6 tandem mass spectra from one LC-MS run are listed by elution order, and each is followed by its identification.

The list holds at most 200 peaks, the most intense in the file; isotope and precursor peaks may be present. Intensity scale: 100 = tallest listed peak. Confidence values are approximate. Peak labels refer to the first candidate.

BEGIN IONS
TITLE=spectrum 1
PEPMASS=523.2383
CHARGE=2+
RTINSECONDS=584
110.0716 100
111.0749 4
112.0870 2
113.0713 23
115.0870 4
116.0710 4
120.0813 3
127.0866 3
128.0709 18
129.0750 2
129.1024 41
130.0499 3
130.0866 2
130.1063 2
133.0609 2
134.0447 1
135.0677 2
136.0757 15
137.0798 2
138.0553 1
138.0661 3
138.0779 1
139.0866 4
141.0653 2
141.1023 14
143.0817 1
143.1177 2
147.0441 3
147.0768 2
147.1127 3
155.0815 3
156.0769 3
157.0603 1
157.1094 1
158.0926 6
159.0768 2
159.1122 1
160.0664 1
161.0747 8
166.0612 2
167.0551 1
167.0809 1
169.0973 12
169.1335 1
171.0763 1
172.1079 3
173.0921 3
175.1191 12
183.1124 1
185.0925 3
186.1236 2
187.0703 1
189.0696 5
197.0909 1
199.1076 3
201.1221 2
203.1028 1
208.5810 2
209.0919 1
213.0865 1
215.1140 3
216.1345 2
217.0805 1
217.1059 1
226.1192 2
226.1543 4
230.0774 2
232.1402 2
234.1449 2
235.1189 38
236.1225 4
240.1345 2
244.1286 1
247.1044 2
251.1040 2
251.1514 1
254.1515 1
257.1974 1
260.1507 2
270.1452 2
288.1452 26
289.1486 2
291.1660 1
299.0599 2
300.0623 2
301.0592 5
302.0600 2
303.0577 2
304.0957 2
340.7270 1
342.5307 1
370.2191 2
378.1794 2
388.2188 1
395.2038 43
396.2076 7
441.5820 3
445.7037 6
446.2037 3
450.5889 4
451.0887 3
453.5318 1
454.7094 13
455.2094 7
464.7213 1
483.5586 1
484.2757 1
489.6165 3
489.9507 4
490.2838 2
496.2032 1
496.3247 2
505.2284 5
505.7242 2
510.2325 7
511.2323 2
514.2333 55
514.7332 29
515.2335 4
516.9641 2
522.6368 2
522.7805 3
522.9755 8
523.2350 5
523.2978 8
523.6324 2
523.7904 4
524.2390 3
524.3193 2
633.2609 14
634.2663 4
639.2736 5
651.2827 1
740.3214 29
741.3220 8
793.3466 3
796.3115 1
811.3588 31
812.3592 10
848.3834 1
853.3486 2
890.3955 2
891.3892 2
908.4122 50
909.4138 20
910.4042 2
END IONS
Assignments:
110.0716,imm(H)
111.0749,imm(H) isotope
112.0870,imm(R-NH3)
136.0757,imm(Y)
137.0798,imm(Y) isotope
141.1023,int(PA-CO)
155.0815,int(AT-H2O)
157.1094,y1-H2O+
158.0926,y1-NH3+
169.0973,int(PA)
173.0921,int(AT)
175.1191,y1+
215.1140,y2-NH3+
217.1059,b2-H2O+
232.1402,y2+
235.1189,b2+
236.1225,b2+ isotope
247.1044,y4-NH3++
270.1452,int(PAT)
288.1452,b3-H2O+
289.1486,b3-H2O+ isotope
378.1794,y3-NH3+
395.2038,y3+
396.2076,y3+ isotope
445.7037,y8-H2O++
446.2037,y8-H2O++ isotope
454.7094,y8++
455.2094,y8++ isotope
510.2325,y4+
511.2323,y4+ isotope
514.2333,parent-H2O++
514.7332,parent-H2O++ isotope
515.2335,parent-H2O++ 2nd isotope
523.2350,parent++
633.2609,b6-H2O+
634.2663,b6-H2O+ isotope
639.2736,y5+
740.3214,y6+
741.3220,y6+ isotope
793.3466,y7-H2O+
811.3588,y7+
812.3592,y7+ isotope
853.3486,b8-H2O+
890.3955,y8-H2O+
891.3892,y8-NH3+
908.4122,y8+
909.4138,y8+ isotope
Ranked matches:
1) HPATEDYGR [confident, 99%]

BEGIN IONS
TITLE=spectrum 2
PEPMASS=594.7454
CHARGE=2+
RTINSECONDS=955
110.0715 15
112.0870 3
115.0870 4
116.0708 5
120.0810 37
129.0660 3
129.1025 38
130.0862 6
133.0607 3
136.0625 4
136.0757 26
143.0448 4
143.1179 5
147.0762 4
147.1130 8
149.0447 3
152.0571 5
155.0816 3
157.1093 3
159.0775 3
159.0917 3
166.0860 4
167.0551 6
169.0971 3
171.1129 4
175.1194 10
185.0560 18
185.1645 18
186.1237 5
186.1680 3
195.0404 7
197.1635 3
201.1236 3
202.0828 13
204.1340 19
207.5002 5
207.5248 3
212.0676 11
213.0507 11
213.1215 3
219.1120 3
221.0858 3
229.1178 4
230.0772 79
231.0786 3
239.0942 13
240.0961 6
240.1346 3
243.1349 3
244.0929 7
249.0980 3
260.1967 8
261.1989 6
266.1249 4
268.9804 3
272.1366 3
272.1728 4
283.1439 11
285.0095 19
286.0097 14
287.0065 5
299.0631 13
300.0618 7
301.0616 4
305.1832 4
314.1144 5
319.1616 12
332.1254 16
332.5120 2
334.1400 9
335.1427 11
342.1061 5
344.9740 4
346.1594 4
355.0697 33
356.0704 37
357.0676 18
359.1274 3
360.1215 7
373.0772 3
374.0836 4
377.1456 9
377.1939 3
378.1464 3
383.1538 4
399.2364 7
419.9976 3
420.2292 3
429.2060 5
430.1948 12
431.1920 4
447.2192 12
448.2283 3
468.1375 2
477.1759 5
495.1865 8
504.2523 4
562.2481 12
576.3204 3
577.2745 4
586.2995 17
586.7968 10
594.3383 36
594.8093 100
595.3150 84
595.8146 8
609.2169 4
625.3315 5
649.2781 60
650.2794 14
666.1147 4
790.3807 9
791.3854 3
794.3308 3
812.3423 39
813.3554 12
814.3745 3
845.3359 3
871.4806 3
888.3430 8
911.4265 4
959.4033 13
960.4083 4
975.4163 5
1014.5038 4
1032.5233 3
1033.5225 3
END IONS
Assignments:
120.0810,imm(F)
129.1025,y1-H2O+
130.0862,y1-NH3+
136.0757,imm(Y)
147.1130,y1+
186.1237,y2-H2O+
202.0828,a2+
204.1340,y2+
212.0676,b2-H2O+
213.0507,b2-NH3+
230.0772,b2+
231.0786,b2+ isotope
244.0929,int(DQ)
319.1616,y3+
360.1215,b3-NH3+
377.1456,b3+
378.1464,b3+ isotope
429.2060,y4-H2O+
430.1948,y4-NH3+
447.2192,y4+
562.2481,y5+
649.2781,y6+
650.2794,y6+ isotope
794.3308,y7-H2O+
812.3423,y7+
959.4033,y8+
960.4083,y8+ isotope
Ranked matches:
1) DNFYSDQDGK [confident, 99%]

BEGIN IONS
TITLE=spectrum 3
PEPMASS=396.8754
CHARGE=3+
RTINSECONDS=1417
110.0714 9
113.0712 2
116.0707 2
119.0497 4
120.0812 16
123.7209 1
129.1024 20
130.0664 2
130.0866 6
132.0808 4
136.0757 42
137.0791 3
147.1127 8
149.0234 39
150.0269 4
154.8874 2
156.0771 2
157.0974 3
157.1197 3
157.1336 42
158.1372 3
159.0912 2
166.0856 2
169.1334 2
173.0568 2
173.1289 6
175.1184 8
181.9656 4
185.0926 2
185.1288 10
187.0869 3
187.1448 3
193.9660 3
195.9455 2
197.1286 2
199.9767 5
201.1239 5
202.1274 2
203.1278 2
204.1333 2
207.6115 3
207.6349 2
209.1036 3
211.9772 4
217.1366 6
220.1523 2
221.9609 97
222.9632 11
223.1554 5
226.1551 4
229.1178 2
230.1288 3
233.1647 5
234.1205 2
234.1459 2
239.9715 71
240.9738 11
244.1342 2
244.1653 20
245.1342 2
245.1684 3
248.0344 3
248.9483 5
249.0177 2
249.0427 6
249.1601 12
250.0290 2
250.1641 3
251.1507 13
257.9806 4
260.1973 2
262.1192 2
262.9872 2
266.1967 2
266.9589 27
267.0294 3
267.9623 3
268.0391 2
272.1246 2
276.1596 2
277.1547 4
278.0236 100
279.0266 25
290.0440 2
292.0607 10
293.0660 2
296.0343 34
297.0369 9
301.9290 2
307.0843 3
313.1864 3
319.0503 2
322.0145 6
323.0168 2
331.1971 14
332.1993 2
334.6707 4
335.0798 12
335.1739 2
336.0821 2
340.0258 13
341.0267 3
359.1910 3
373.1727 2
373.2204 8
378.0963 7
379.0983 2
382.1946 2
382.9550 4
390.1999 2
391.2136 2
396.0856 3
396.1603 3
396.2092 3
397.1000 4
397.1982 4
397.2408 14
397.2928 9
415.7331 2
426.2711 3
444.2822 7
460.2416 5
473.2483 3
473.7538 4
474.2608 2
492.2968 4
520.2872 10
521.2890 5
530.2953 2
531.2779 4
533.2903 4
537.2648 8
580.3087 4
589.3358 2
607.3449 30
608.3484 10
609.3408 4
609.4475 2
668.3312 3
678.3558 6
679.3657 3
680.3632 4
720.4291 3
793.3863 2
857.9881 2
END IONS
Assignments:
110.0714,imm(H)
129.1024,y1-H2O+
130.0664,y2-NH3++
130.0866,y1-NH3+
136.0757,imm(Y)
137.0791,imm(Y) isotope
147.1127,y1+
249.1601,a2+
250.1641,a2+ isotope
276.1596,y2+
277.1547,b2+
334.6707,y6++
335.1739,y6++ isotope
391.2136,y7++
460.2416,y4+
531.2779,y5+
668.3312,y6+
Ranked matches:
1) YIMLHAPSEK [probable, 90%]

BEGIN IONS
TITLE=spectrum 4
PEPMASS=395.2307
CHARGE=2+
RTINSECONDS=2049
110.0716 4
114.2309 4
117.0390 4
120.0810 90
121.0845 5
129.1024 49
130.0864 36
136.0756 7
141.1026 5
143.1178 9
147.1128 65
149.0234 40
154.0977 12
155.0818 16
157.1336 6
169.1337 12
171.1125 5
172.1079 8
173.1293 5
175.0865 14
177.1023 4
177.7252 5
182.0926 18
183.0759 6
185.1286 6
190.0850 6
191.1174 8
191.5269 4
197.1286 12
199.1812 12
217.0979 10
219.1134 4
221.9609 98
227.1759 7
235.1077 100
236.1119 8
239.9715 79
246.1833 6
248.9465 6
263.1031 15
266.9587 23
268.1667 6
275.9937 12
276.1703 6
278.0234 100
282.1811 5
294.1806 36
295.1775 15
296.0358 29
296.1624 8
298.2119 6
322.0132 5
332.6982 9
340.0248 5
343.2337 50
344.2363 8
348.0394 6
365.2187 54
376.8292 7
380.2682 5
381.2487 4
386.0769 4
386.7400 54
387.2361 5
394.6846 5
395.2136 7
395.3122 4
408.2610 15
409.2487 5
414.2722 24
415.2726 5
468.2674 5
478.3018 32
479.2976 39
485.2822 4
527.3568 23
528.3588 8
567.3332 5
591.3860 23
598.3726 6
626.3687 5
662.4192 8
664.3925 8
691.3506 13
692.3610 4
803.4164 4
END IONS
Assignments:
120.0810,imm(F)
121.0845,imm(F) isotope
129.1024,y1-H2O+
130.0864,y1-NH3+
147.1128,y1+
235.1077,a2+
236.1119,a2+ isotope
246.1833,y2+
263.1031,b2+
268.1667,int(APV)
282.1811,int(LAP)
343.2337,y3+
344.2363,y3+ isotope
381.2487,int(LAPV)
414.2722,y4+
415.2726,y4+ isotope
527.3568,y5+
528.3588,y5+ isotope
Ranked matches:
1) DFLAPVK [probable, 95%]

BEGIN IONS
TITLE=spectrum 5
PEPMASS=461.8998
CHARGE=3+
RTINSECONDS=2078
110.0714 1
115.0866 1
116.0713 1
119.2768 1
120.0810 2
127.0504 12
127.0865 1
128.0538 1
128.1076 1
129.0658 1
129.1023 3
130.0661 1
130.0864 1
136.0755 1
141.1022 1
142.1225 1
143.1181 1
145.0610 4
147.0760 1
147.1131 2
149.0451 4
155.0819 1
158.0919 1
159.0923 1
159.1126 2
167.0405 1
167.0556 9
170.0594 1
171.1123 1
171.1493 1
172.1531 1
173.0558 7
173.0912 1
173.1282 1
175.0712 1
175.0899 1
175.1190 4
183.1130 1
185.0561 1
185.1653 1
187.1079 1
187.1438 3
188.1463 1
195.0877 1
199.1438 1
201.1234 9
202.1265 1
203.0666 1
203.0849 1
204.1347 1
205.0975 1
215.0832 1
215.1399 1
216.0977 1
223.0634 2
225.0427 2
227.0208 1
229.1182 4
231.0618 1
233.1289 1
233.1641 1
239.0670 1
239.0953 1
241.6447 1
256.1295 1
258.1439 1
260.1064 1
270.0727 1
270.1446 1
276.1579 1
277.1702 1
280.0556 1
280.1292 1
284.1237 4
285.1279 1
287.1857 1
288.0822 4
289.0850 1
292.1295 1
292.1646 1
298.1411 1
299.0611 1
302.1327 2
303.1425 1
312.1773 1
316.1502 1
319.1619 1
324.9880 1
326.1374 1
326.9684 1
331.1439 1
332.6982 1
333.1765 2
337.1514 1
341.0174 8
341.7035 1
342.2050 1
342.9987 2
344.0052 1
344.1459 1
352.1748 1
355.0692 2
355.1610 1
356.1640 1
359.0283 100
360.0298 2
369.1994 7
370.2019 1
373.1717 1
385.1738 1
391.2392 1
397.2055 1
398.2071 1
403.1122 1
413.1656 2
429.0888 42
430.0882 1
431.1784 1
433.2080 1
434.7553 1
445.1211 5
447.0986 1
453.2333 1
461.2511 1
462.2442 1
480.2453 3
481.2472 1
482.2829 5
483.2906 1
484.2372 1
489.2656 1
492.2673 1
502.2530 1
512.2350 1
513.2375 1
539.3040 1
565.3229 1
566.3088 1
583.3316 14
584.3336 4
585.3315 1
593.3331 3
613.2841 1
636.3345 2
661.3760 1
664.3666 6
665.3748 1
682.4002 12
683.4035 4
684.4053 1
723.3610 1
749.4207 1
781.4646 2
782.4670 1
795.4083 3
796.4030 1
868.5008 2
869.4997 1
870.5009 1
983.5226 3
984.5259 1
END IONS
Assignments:
110.0714,imm(H)
145.0610,a2+
158.0919,y1-NH3+
173.0558,b2+
175.1190,y1+
233.1289,y4-NH3++
241.6447,y4++
270.0727,b3-H2O+
284.1237,int(DSV-H2O)
285.1279,int(DSV-H2O) isotope
288.0822,b3+
289.0850,b3+ isotope
298.1411,int(LDS-H2O)
302.1327,int(DSV)
312.1773,y2+
316.1502,int(LDS)
332.6982,y6-H2O++
341.7035,y6++
342.2050,y6++ isotope
344.1459,int(DDL)
352.1748,y3-NH3+
369.1994,y3+
370.2019,y3+ isotope
391.2392,y7++
431.1784,int(DLDS)
434.7553,y8++
482.2829,y4+
483.2906,y4+ isotope
492.2673,y9++
565.3229,y5-H2O+
566.3088,y5-NH3+
583.3316,y5+
584.3336,y5+ isotope
585.3315,y5+ 2nd isotope
682.4002,y6+
683.4035,y6+ isotope
684.4053,y6+ 2nd isotope
781.4646,y7+
782.4670,y7+ isotope
868.5008,y8+
869.4997,y8+ isotope
870.5009,y8+ 2nd isotope
983.5226,y9+
984.5259,y9+ isotope
Ranked matches:
1) GDDLDSVVTLGHR [confident, 99%]

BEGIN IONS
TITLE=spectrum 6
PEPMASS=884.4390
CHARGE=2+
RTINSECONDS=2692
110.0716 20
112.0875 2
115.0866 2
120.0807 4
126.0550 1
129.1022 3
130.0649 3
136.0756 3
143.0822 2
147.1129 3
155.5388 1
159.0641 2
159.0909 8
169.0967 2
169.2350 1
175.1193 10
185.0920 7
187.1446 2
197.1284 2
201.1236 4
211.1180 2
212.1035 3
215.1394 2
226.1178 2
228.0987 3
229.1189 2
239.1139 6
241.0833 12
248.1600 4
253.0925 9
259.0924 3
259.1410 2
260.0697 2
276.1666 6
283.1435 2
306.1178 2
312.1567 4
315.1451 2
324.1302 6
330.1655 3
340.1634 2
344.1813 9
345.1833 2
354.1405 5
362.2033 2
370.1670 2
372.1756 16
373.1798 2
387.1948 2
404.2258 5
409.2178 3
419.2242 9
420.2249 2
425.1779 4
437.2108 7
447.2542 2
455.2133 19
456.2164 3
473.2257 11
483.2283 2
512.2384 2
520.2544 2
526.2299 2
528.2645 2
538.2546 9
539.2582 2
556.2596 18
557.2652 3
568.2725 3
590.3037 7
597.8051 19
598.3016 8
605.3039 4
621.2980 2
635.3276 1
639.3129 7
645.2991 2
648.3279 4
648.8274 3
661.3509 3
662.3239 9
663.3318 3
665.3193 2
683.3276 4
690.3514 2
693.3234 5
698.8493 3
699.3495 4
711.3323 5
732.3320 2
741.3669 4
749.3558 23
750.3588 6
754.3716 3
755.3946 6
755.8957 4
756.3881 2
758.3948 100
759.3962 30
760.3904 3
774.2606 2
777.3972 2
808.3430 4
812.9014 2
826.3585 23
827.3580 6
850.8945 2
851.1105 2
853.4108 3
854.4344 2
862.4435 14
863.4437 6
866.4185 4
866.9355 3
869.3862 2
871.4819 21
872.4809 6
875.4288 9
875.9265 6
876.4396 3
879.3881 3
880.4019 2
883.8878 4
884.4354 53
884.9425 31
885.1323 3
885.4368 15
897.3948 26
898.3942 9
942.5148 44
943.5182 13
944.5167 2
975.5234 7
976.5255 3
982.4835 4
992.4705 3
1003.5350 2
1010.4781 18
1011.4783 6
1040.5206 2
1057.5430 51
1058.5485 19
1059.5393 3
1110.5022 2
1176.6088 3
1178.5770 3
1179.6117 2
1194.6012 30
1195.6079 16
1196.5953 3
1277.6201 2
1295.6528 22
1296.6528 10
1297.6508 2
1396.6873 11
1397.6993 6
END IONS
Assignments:
110.0716,imm(H)
112.0875,imm(R-NH3)
159.0909,imm(W)
169.0967,int(PA)
175.1193,y1+
187.1446,int(LT-CO)
197.1284,int(LT-H2O)
201.1236,int(DL-CO)
211.1180,int(TH-CO)
215.1394,int(LT)
229.1189,int(DL)
239.1139,int(TH)
241.0833,b2-H2O+
253.0925,int(HD)
259.0924,b2+
259.1410,y2-NH3+
276.1666,y2+
312.1567,int(DLT-H2O)
315.1451,int(WQ)
324.1302,int(HDA)
330.1655,int(DLT)
340.1634,int(TTH)
344.1813,a3+
345.1833,a3+ isotope
354.1405,int(THD)
372.1756,b3+
373.1798,b3+ isotope
387.1948,y3-NH3+
404.2258,y3+
425.1779,int(THDA)
455.2133,b4-H2O+
456.2164,b4-H2O+ isotope
473.2257,b4+
556.2596,b5-H2O+
557.2652,b5-H2O+ isotope
590.3037,y4+
597.8051,y10++
598.3016,y10++ isotope
648.3279,y11++
648.8274,y11++ isotope
693.3234,b6-H2O+
698.8493,y12++
699.3495,y12++ isotope
711.3323,b6+
741.3669,y6-NH3+
755.3946,y13++
755.8957,y13++ isotope
758.3948,y6+
759.3962,y6+ isotope
808.3430,b7-H2O+
812.9014,y14++
826.3585,b7+
827.3580,b7+ isotope
871.4819,y7+
872.4809,y7+ isotope
875.4288,parent-H2O++
875.9265,parent-H2O++ isotope
879.3881,b8-H2O+
884.4354,parent++
884.9425,parent++ isotope
885.4368,parent++ 2nd isotope
897.3948,b8+
898.3942,b8+ isotope
942.5148,y8+
943.5182,y8+ isotope
944.5167,y8+ 2nd isotope
982.4835,a9+
992.4705,b9-H2O+
1010.4781,b9+
1011.4783,b9+ isotope
1040.5206,y9-NH3+
1057.5430,y9+
1058.5485,y9+ isotope
1178.5770,b11+
1194.6012,y10+
1195.6079,y10+ isotope
1295.6528,y11+
1296.6528,y11+ isotope
1297.6508,y11+ 2nd isotope
1396.6873,y12+
1397.6993,y12+ isotope
Ranked matches:
1) (+42.01)-TDLTTHDALPAWQTR [confident, 99%]

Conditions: Enzyme used for proteolysis: trypsin. The mass spectrometer used was Q Exactive, with HCD as the fragmentation method.